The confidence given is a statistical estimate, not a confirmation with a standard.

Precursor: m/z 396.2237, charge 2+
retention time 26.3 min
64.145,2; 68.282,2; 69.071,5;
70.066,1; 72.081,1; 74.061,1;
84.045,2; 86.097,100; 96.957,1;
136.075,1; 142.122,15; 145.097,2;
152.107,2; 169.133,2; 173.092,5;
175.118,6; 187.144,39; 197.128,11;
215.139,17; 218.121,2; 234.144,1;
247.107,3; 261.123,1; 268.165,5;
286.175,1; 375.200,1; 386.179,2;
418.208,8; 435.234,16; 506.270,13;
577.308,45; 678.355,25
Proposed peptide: ITAAPYR
Certainty: very high
PTMs: none; Chemical formula: C36H58N10O10; Intensity explained: 88%; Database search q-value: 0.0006; Peptide ends: one end was not made by the enzyme; Order not shown by the fragments: P5-Y6
Annotation: 70.066 immonium P, 74.061 immonium T, 86.097 immonium L/I, 136.075 immonium Y, 145.097 internal-TA-CO, 173.092 internal-TA, 175.118 y1, 187.144 a2, 197.128 b2-H2O, 215.139 b2, 261.123 internal-PY, 268.165 b3-H2O, 286.175 b3, 418.208 y3-NH3, 435.234 y3, 506.270 y4, 577.308 y5, 678.355 y6

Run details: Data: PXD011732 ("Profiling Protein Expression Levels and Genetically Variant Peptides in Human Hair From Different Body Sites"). The sample was obtained from Homo sapiens. Proteins were proteolysed with trypsin. MS instrument: Q Exactive | fragmentation: HCD.